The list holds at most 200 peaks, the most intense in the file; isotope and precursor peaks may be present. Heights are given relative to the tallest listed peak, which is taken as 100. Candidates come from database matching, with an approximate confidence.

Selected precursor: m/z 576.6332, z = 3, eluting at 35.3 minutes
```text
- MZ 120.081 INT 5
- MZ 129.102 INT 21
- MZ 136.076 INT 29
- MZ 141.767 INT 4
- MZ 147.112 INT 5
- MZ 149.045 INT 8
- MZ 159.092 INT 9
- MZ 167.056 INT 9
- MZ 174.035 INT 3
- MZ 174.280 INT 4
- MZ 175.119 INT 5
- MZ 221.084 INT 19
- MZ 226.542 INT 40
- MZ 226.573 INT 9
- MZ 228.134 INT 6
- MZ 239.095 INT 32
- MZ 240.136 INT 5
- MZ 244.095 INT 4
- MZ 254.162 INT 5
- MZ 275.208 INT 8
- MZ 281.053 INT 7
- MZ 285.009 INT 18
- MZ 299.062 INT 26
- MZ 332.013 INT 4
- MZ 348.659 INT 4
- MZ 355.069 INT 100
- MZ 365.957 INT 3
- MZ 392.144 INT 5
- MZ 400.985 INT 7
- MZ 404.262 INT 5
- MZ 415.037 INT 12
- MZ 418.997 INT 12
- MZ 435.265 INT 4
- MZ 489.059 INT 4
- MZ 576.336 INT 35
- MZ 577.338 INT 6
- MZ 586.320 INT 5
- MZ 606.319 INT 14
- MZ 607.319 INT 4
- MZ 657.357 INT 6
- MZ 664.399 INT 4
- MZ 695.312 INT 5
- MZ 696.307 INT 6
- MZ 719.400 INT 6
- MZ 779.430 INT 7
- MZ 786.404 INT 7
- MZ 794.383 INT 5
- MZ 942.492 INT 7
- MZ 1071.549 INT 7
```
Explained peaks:
120.081  b2-H2O 2+
129.102  y1-H2O
136.076  imm(Y)
147.112  y1
240.136  b2-NH3
275.208  y2
586.320  b5
657.357  b6
664.399  y5
779.430  y6
786.404  b7
942.492  y7
Peptide: KQISEAEYDEFIKK
Confidence in the match: 99%
Also possible: none
Modifications: none; Backbone bonds with an ion: 7 of 13; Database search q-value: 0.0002; Protein: 5-methyltetrahydropteroyltriglutamate--homocysteine S-methyltransferase (FOMPIDRAFT_1022298, S8EFF6); Location: 460-473

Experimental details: organism=Fomitopsis pinicola. Enzyme used for proteolysis: trypsin. Note that the instrument was Orbitrap Exploris 480.